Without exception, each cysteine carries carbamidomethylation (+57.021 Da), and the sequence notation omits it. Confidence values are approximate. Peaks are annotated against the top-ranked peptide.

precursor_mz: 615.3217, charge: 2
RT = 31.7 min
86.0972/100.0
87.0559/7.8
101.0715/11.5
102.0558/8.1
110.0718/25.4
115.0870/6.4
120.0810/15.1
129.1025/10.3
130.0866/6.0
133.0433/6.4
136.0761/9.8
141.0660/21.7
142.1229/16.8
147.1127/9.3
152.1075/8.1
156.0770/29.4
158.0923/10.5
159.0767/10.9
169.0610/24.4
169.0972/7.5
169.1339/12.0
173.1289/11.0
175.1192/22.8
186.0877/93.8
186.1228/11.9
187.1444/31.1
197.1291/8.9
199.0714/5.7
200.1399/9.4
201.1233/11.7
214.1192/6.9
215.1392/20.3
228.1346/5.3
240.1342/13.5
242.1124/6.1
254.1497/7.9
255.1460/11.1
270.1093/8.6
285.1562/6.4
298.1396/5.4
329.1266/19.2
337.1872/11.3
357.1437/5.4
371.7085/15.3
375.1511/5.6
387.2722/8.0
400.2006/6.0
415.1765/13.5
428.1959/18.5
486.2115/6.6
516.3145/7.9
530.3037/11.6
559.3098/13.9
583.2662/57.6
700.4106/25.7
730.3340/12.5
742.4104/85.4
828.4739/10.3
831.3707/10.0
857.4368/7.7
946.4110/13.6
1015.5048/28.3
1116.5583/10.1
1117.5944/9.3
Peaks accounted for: {"175.12": "y(1)+", "387.27": "y(3)+", "516.31": "y(4)+", "742.41": "y(6)+", "371.71": "y(6)++", "857.44": "y(7)+", "1015.50": "y(9)+", "1116.56": "y(10)+", "215.14": "b(2)+", "158.09": "y(1)-NH3+", "197.13": "b(2)-H2O+", "254.15": "b(3)-H2O+", "187.14": "a(2)+", "375.15": "int. TGTD", "86.10": "Imm-L/I", "102.06": "Imm-E"}
Top hit: LTGTDPEEVIR, almost certain, 99%
Modifications: none
Calculated monoisotopic mass: 1228.6299 Da
Bond coverage: 7 of 10
Observed mass: 1228.629 Da
Stretches of unproven order: G3-T4, P6-E7, V9-I10

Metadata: Protein cleavage by trypsin. How were the ions fragmented? By HCD.